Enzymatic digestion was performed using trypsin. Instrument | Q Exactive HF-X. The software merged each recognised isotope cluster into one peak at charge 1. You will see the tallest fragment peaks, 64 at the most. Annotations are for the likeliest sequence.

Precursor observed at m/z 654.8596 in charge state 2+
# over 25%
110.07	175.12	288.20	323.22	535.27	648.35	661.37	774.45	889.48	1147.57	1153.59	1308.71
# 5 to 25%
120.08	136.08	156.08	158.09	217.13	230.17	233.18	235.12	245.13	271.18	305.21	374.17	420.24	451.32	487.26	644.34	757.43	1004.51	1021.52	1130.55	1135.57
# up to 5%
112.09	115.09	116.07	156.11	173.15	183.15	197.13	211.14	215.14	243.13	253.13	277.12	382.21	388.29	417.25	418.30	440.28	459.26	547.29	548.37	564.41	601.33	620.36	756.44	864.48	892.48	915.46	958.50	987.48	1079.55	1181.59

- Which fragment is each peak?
  R-NH3 immonium = 112.09; F immonium = 120.08; y1-NH3 = 158.09; y1 = 175.12; int(IP-CO) = 183.15; int(IP) = 211.14; int(EL-CO) = 215.14; int(PF-CO) = 217.13; int(EL) = 243.13; int(PF) = 245.13; y2-NH3 = 271.18; int(FE) = 277.12; y2 = 288.20; cleaved tag = 305.21; int(PFE) = 374.17; y3 = 417.25; b1 = 420.24; int(IPFE) = 487.26; b2 = 535.27; y4-NH3 = 547.29; a3 = 620.36; y5-NH3 = 644.34; b3 = 648.35; y5 = 661.37; y6-H2O = 756.44; y6-NH3 = 757.43; y6 = 774.45; a5 = 864.48; y7 = 889.48; b5 = 892.48; b6 = 1021.52; p = 1308.71

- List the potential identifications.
  [+304.2071]-N[+0.9840]DIPFELR (99%)

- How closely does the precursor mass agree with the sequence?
  theoretical_mz=654.8596; error=0.0 ppm.

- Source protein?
  Glutathione S-transferase theta-1 (GSTT1, P30711), residues 24 to 31.

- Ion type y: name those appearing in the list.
  y1, y2, y3, y5, y6 and y7.

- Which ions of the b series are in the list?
  b1, b2, b3, b5 and b6.